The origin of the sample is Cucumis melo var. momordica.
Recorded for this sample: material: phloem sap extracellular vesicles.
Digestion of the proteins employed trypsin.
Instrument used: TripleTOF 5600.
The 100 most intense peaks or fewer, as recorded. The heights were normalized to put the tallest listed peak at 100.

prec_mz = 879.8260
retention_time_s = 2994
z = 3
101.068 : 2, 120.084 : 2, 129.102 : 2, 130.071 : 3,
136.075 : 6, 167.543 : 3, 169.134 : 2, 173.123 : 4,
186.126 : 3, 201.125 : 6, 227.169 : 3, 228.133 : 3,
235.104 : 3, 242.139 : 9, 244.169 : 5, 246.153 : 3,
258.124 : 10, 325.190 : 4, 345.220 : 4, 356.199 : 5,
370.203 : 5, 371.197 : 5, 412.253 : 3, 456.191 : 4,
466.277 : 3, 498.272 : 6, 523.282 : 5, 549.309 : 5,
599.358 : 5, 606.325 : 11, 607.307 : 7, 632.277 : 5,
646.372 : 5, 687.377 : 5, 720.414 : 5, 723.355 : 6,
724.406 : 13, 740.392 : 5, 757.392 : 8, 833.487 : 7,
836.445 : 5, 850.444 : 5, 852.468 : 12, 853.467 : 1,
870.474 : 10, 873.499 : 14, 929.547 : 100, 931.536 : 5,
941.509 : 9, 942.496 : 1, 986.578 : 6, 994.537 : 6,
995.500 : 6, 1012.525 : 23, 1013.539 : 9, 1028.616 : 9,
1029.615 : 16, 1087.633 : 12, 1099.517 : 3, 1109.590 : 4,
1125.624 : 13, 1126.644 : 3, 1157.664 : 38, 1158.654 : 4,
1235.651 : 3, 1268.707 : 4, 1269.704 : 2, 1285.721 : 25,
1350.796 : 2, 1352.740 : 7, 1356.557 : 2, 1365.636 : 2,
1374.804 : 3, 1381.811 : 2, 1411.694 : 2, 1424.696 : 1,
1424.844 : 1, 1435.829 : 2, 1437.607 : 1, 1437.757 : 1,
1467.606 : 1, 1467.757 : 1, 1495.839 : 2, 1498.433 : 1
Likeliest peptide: ATSLQQQLAALNLQEVPLIGAFSPK, secure
PTMs: none | Elemental formula: C119H197N31O36 | Calculated monoisotopic mass: 2636.4538 Da | Precursor error: +0.9 ppm | Explained intensity: 55% | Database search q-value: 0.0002 | Protein's organism: Cucumis melo | Observed mass: 2636.456 Da | Order taken from the database: A1-Q7, N12-L13, P17-I19, A21-S23, P24-K25
Annotated peaks: 120.084 (immonium F); 129.102 (y1-H2O); 201.125 (internal SL); 244.169 (y2); 498.272 (internal LQQQ); 549.309 (y5); 599.358 (internal PLIGAF); 606.325 (y6); 757.392 (b7); 852.468 (b8-H2O); 853.467 (b8-H2O+i); 870.474 (b8); 929.547 (y9); 941.509 (b9); 994.537 (b10-H2O); 995.500 (b10-NH3); 1012.525 (b10); 1028.616 (y10); 1125.624 (b11); 1157.664 (y11); 1268.707 (y12-NH3); 1269.704 (y12-NH3+i); 1285.721 (y12); 1352.740 (b13); 1495.839 (y14-NH3)